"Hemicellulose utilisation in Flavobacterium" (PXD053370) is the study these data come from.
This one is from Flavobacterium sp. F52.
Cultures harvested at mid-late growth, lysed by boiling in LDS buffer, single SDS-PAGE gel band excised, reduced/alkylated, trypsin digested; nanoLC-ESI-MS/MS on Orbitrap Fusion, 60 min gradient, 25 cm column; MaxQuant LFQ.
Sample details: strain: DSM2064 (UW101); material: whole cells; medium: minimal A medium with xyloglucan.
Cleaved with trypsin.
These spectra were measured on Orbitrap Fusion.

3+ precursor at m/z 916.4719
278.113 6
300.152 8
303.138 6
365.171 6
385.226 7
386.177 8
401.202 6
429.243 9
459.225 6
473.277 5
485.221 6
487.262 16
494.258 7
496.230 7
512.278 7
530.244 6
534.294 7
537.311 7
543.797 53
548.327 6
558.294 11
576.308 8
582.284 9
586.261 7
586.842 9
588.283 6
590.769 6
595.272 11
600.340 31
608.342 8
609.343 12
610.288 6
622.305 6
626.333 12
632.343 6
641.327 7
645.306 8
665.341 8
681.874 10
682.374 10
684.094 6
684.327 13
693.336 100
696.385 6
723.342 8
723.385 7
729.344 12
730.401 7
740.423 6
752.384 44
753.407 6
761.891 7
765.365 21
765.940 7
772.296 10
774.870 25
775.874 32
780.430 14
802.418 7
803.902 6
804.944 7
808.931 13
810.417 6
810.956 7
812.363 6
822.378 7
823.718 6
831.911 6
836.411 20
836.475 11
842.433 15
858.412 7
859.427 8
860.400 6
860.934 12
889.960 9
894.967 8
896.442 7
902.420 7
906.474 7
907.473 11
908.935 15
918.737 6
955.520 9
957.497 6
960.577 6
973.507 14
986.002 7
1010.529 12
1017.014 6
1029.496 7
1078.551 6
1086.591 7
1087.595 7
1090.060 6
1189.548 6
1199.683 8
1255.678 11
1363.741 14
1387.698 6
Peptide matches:
* VSARPDFSLLIYPVISMENETTHK (prob. 0.90)
Modified residues: none
Share of listed intensity explained: 35%
Cleavages seen: 11 of 23
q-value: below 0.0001
Measured neutral mass: 2746.394 Da
Order not shown by the fragments: V1-D6, F7-L9, S16-M17, N19-T21, T22-K24
Peak assignments: {"385.226": "y3", "473.277": "int. IYPV", "487.262": "b9++", "543.797": "b10++", "595.272": "y10++", "600.340": "b11++", "626.333": "b6", "681.874": "b12++", "682.374": "b12++ isotope", "684.327": "y12-H2O++", "693.336": "y12++", "729.344": "y6", "730.401": "b13++", "774.870": "y13++", "836.475": "b15++", "858.412": "y7", "973.507": "b9", "1086.591": "b10", "1087.595": "b10 isotope", "1189.548": "y10", "1199.683": "b11"}